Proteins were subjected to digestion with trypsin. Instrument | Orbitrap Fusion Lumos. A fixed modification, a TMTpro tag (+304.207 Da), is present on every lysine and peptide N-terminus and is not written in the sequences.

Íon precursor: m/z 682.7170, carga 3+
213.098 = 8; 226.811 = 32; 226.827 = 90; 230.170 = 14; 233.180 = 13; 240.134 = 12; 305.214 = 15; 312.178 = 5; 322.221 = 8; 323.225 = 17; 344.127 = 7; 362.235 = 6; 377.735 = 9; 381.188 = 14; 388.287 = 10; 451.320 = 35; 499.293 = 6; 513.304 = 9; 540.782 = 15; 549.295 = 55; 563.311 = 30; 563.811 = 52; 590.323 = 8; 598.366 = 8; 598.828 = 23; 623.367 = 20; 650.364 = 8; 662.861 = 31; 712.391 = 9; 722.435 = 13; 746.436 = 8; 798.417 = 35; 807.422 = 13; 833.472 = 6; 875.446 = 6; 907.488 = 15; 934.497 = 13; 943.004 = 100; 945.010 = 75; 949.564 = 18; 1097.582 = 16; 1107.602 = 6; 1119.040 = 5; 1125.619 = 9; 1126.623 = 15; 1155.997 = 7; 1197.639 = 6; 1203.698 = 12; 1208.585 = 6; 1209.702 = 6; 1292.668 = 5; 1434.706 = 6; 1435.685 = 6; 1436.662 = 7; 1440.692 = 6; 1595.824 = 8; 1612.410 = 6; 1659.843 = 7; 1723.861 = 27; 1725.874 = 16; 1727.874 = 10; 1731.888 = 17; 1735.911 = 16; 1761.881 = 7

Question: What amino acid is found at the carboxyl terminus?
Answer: Residue: lysine (K).

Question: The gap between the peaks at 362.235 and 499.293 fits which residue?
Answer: The two peaks differ by 137.058; this matches histidine (H), residue mass 137.059.

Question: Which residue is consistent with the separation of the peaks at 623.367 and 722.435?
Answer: Gap of 99.068 observed, consistent with residue mass 99.068 for valine (V).

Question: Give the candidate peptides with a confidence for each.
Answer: GHVRPMDVQVGDK
How sure: 99%

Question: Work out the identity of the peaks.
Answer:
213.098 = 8 [none]; 226.811 = 32 [none]; 226.827 = 90 [none]; 230.170 = 14 [none]; 233.180 = 13 [none]; 240.134 = 12 [none]; 305.214 = 15 [whole tag]; 312.178 = 5 [none]; 322.221 = 8 [none]; 323.225 = 17 [none]; 344.127 = 7 [int. PMD]; 362.235 = 6 [b1]; 377.735 = 9 [b4^2]; 381.188 = 14 [none]; 388.287 = 10 [none]; 451.320 = 35 [y1]; 499.293 = 6 [b2]; 513.304 = 9 [none]; 540.782 = 15 [b7-NH3^2]; 549.295 = 55 [b7^2]; 563.311 = 30 [none]; 563.811 = 52 [none]; 590.323 = 8 [none]; 598.366 = 8 [b3]; 598.828 = 23 [b8^2]; 623.367 = 20 [y3]; 650.364 = 8 [none]; 662.861 = 31 [b9^2]; 712.391 = 9 [b10^2]; 722.435 = 13 [y4]; 746.436 = 8 [none]; 798.417 = 35 [b12^2]; 807.422 = 13 [none]; 833.472 = 6 [y5-NH3]; 875.446 = 6 [none]; 907.488 = 15 [none]; 934.497 = 13 [none]; 943.004 = 100 [none]; 945.010 = 75 [none]; 949.564 = 18 [y6]; 1097.582 = 16 [b7]; 1107.602 = 6 [none]; 1119.040 = 5 [none]; 1125.619 = 9 [none]; 1126.623 = 15 [none]; 1155.997 = 7 [none]; 1197.639 = 6 [none]; 1203.698 = 12 [none]; 1208.585 = 6 [none]; 1209.702 = 6 [none]; 1292.668 = 5 [none]; 1434.706 = 6 [none]; 1435.685 = 6 [none]; 1436.662 = 7 [none]; 1440.692 = 6 [none]; 1595.824 = 8 [b12]; 1612.410 = 6 [none]; 1659.843 = 7 [none]; 1723.861 = 27 [none]; 1725.874 = 16 [none]; 1727.874 = 10 [none]; 1731.888 = 17 [none]; 1735.911 = 16 [none]; 1761.881 = 7 [none]

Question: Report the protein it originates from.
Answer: Co-chaperonin GroES (groES, Q6MI28), residues 180 to 192.